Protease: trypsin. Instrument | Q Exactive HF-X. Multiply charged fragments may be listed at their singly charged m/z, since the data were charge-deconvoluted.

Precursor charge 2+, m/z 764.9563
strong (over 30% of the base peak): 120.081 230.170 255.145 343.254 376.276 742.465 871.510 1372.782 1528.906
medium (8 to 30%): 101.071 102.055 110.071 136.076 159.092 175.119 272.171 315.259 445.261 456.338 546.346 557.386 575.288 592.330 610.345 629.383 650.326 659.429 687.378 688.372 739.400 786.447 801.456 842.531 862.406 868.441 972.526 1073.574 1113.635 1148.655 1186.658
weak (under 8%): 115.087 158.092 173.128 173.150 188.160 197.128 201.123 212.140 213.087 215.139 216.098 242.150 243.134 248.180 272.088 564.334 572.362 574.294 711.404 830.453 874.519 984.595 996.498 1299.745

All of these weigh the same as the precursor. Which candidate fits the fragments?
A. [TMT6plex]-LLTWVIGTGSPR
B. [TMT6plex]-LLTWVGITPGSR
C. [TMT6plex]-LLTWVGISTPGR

A, sequence [TMT6plex]-LLTWVIGTGSPR.

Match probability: 0.99
Fragment matches: {"175.119": "y1", "272.171": "y2", "574.294": "y6", "687.378": "y7", "786.447": "y8", "972.526": "y9", "1073.574": "y10", "1186.658": "y11", "343.254": "b1", "456.338": "b2", "557.386": "b3", "842.531": "b5", "158.092": "y1-NH3", "255.145": "y2-NH3", "315.259": "a1", "1528.906": "precursor", "216.098": "int(GTG)", "159.092": "immonium W", "230.170": "intact tag"}